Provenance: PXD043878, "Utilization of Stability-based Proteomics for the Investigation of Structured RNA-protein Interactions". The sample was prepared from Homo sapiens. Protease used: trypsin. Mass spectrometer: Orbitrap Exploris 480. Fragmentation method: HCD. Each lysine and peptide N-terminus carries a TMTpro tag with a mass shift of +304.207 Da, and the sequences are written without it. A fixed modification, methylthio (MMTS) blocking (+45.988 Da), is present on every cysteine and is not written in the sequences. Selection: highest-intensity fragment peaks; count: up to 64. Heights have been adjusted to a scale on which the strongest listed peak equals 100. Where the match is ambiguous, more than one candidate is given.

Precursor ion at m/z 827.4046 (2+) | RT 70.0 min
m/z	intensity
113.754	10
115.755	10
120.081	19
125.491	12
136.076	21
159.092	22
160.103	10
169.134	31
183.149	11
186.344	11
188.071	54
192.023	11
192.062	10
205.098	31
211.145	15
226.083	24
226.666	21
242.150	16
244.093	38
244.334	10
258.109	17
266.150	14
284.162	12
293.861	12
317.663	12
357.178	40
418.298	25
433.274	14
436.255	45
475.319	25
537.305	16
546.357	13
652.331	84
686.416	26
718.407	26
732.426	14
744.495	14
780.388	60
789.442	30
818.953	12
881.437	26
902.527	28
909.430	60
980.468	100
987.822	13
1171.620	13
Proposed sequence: MTDQEAIQDLW (0.99)
Modified residues: only the fixed ones
Elemental formula: C66[13C]7H113N15[15N]2O24S
Theoretical neutral mass: 1652.8041 Da
Precursor error: -5.7 ppm
Explained intensity: 43%
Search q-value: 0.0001
Protein: Nucleophosmin (NPM1, P06748)
Protein positions: 278-288
Protein's organism: Homo sapiens
Neutral mass: 1652.795 Da
Peptide ends: one end was not made by the enzyme
Assignments:
159.09,imm. W
205.10,y1
357.18,int. IQD
436.26,b1
537.31,b2
652.33,b3
780.39,b4
881.44,a5
909.43,b5
980.47,b6